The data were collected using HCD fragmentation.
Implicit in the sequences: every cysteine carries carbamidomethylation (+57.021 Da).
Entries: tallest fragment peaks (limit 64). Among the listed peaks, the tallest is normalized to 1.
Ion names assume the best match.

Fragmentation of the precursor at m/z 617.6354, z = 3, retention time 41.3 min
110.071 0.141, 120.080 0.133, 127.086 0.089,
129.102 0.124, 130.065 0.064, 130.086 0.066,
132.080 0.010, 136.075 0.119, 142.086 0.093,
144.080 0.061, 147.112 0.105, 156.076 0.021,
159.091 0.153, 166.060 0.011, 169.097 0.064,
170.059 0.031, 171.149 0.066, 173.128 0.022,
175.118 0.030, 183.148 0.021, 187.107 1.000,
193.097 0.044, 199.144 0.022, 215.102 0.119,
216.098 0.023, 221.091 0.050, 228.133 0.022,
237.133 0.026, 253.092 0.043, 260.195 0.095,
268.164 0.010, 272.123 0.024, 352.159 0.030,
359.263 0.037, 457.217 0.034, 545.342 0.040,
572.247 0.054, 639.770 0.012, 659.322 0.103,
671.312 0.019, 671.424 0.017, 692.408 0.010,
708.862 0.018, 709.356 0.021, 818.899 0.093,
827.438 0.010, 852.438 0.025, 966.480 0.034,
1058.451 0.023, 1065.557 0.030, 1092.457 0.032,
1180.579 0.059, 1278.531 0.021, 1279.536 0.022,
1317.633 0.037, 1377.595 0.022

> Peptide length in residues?
15 residues in total.

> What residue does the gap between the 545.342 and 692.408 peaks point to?
For a gap of 147.066, the match is phenylalanine (F), with residue mass 147.068.

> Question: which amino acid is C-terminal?
K, lysine.

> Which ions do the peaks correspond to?
110.071 = imm H, 120.080 = imm F, 129.102 = y1-H2O, 130.086 = y1-NH3, 136.075 = imm Y, 147.112 = y1, 159.091 = imm W, 187.107 = a2, 193.097 = int. GY-CO, 215.102 = b2, 221.091 = int. GY, 237.133 = int. VH, 253.092 = int. HD, 260.195 = y2, 272.123 = b3, 352.159 = int. VHD, 359.263 = y3, 457.217 = int. GYVH, 545.342 = y4, 659.322 = y10(2+), 671.312 = b6, 692.408 = y5, 708.862 = y11(2+), 818.899 = y13(2+), 852.438 = y6, 966.480 = y7, 1065.557 = y8, 1180.579 = y9, 1317.633 = y10

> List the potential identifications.
DVGYVHDVNCFWVIK
Estimated confidence: very high
Other contenders: -

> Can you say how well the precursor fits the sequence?
Against the calculated m/z of 617.6347, the error is +1.2 ppm.